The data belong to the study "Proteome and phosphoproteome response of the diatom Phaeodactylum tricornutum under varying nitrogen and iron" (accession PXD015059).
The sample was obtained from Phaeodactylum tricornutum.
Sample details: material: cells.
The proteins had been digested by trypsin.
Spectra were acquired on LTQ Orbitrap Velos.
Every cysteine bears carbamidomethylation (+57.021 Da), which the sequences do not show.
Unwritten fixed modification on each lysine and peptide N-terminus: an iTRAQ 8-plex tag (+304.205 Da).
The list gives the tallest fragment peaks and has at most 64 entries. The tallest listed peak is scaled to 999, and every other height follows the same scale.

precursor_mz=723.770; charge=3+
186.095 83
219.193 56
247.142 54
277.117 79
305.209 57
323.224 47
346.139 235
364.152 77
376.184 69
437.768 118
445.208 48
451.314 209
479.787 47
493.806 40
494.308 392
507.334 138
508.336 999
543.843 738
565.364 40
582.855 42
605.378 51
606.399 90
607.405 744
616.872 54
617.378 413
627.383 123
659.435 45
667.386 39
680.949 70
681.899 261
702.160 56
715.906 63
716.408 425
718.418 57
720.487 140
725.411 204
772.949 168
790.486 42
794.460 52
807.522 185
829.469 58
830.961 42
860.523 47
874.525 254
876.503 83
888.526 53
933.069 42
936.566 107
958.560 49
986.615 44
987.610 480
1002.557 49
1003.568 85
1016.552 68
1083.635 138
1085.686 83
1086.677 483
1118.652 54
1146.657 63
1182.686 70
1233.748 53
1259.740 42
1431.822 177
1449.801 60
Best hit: ALQTGVIVFESLVGK
Match confidence: 0.99
Competing matches: none found
Monoisotopic mass: 2168.3030 Da
Explained intensity: 47%
Bond coverage: 9 of 14
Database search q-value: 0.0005
Protein match: Phosphoglycerate mutase (PHATRDRAFT_9956, B7FRV1)
Protein positions: 85-99
Organism: Phaeodactylum tricornutum
Precursor neutral mass: 2168.288 Da
Residues the ladder does not order: A1-V6
Fragment annotation:
451.314  y1
508.336  y2
607.405  y3
720.487  y4
807.522  y5
936.566  y6
1083.635  y7
1182.686  y8
874.525  b6
987.610  b7
1086.677  b8
1233.748  b9
1449.801  b11
790.486  y5-NH3
582.855  y8-H2O^2
888.526  y14-H2O^2
1431.822  b11-H2O
247.142  VF internal
277.117  FE internal
376.184  VFE internal
305.209  intact tag